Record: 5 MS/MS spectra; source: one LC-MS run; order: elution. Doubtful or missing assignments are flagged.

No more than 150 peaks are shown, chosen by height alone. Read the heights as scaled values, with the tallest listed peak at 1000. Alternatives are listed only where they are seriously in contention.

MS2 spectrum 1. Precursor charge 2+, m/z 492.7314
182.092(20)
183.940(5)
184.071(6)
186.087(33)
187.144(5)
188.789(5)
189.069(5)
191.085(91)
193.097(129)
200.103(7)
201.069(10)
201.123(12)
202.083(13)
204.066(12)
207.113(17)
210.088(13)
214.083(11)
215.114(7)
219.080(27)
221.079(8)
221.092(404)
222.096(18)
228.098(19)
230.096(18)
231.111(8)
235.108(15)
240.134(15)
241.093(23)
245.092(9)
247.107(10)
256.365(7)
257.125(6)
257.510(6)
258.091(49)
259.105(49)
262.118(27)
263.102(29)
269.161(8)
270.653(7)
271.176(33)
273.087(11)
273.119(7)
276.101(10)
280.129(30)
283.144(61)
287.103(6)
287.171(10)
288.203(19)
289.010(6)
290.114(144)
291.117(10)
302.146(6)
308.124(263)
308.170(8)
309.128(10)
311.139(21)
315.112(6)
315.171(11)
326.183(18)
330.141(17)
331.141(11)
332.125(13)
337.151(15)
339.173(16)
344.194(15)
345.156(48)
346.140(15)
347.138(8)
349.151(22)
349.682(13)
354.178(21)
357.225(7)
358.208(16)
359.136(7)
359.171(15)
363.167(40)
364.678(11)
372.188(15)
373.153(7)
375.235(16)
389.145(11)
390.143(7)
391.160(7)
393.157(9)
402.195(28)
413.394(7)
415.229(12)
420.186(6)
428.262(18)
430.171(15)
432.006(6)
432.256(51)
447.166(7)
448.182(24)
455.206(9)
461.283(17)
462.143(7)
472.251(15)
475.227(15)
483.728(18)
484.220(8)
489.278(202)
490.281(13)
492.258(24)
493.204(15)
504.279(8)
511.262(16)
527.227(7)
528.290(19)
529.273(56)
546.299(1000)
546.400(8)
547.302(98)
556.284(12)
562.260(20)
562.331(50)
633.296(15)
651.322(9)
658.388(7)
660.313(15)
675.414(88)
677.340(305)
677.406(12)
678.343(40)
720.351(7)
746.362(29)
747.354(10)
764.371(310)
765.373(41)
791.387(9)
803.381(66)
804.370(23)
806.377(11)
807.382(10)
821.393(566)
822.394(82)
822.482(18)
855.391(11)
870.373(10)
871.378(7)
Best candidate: YGSMGGGSLR
Chance of being right: 99%
Runners-up: nothing close
Modified residues: none
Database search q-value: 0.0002
Precursor neutral mass: 983.448 Da
Ion assignments:
184.071: int(GGS-18)
189.069: int(MG)
191.085: int(SM-28)
193.097: a2
201.069: int(SM-18)
201.123: int(SL)
202.083: int(GGS)
219.080: int(SM)
221.092: b2
222.096: b2 13C
258.091: int(GSM-18)
259.105: int(GGGS)
271.176: y2-17
276.101: int(GSM)
280.129: a3
288.203: y2
290.114: b3-18
291.117: b3-18 13C
308.124: b3
309.128: b3 13C
339.173: y7^2+
357.225: y3-18
358.208: y3-17
375.235: y3
402.195: y9-18^2+
415.229: y4-17
432.256: y4
472.251: y5-17
483.728: precursor-18^2+
484.220: precursor-17^2+
489.278: y5
490.281: y5 13C
528.290: y6-18
529.273: y6-17
546.299: y6
547.302: y6 13C
660.313: y7-17
677.340: y7
678.343: y7 13C
746.362: y8-18
764.371: y8
765.373: y8 13C
803.381: y9-18
804.370: y9-17
821.393: y9
822.394: y9 13C

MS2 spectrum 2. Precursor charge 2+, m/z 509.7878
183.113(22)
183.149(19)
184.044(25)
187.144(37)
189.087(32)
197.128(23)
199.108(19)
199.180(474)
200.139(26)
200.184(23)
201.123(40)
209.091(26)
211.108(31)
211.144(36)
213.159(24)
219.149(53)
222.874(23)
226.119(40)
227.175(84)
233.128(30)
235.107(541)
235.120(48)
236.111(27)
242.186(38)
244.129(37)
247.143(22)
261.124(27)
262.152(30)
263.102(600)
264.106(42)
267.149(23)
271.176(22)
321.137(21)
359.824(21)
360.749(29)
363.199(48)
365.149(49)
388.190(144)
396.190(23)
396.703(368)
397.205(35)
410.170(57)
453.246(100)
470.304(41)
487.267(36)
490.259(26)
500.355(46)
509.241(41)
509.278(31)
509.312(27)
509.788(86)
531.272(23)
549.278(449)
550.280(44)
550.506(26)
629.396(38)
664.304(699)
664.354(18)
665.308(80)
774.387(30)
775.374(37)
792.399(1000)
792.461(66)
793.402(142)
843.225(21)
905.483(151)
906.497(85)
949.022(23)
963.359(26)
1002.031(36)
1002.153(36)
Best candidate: IIKDWTSR
Chance of being right: 99%
Runners-up: nothing close
Modified residues: none
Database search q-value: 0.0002
Precursor neutral mass: 1017.561 Da
Ion assignments:
189.087: int(TS)
199.180: a2
200.184: a2 13C
227.175: b2
242.186: int(IK)
244.129: int(KD)
262.152: y2
363.199: y3
388.190: y6-17^2+
396.703: y6^2+
397.205: y6^2+ 13C
453.246: y7^2+
509.788: precursor^2+
531.272: y4-18
549.278: y4
550.280: y4 13C
664.304: y5
665.308: y5 13C
774.387: y6-18
775.374: y6-17
792.399: y6
793.402: y6 13C
905.483: y7

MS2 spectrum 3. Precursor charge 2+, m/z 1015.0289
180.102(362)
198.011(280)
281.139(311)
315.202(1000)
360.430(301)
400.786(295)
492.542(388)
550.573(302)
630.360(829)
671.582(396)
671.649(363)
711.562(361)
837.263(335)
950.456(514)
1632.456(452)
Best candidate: IM(+15.99)KDIEANPLAADPAFPAK via the M+1 peak
Chance of being right: 60%
Runners-up: nothing close
Precursor neutral mass: 2028.043 Da (M+1 peak)
Ion assignments:
315.202: y3
630.360: y6

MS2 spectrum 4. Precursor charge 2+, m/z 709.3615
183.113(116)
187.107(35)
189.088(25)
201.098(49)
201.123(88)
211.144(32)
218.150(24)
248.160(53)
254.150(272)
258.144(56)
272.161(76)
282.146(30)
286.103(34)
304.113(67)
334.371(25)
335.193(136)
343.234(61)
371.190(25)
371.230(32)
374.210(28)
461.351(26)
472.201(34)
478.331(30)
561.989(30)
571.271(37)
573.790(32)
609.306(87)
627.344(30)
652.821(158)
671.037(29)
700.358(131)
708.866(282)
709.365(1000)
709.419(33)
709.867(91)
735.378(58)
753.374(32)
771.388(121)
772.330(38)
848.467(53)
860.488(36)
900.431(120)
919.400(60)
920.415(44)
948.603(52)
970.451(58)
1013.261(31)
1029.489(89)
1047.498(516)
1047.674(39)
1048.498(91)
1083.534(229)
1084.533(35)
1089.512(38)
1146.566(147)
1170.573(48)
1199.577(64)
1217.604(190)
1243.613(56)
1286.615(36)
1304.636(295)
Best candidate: ISAVFESIVDSTK with a sodium ion in place of a proton (+21.982 Da); the site is not settled
Chance of being right: 90%
Runners-up: nothing close
Precursor neutral mass: 1416.708 Da
Ion assignments:
183.113: b2-18
189.088: int(ST)
201.123: b2
248.160: y2
254.150: b3-18
258.144: int(SAV)
272.161: b3
335.193: y3
343.234: a4
371.230: b4
472.201: y4
571.271: y5
573.790: y10^2+
609.306: y11^2+
652.821: y12^2+
700.358: precursor-18^2+
709.365: precursor^2+
709.867: precursor^2+ 13C
753.374: y7-18
771.388: y7
900.431: y8
1029.489: y9-18
1047.498: y9
1048.498: y9 13C
1083.534: b10
1084.533: b10 13C
1146.566: y10
1170.573: b11
1217.604: y11
1286.615: y12-18
1304.636: y12

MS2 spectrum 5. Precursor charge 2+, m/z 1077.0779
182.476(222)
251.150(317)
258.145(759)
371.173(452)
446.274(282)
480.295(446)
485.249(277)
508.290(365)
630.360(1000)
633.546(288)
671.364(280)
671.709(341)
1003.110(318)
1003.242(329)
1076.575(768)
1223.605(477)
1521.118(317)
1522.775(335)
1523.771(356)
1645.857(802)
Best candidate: SAVLHPDSIYGTPLAPSWIK via the M+1 peak
Chance of being right: 60%
Runners-up: nothing close
Precursor neutral mass: 2152.141 Da (M+1 peak)
Ion assignments:
251.150: int(LH)
258.145: b3
371.173: int(PSW)
446.274: y3
480.295: a5
508.290: b5
630.360: y5
1076.575: precursor^2+
1223.605: b12-18
1522.775: b15
1523.771: b15 13C

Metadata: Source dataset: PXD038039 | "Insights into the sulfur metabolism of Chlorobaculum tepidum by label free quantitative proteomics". Sample origin: Chlorobaculum tepidum TLS. Label-free proteomics of the green sulfur bacterium Chlorobaculum tepidum at different metabolic states: sulfur production (10 h), start (20 h) and end (40 h) of sulfur consumption after incubation. Whole cell lysates and purified extracellular sulfur globules were analysed. The sample: material: whole cell lysate; time: 40 hours post incubation. Proteins were cut into peptides with trypsin. Which fragmentation method? HCD.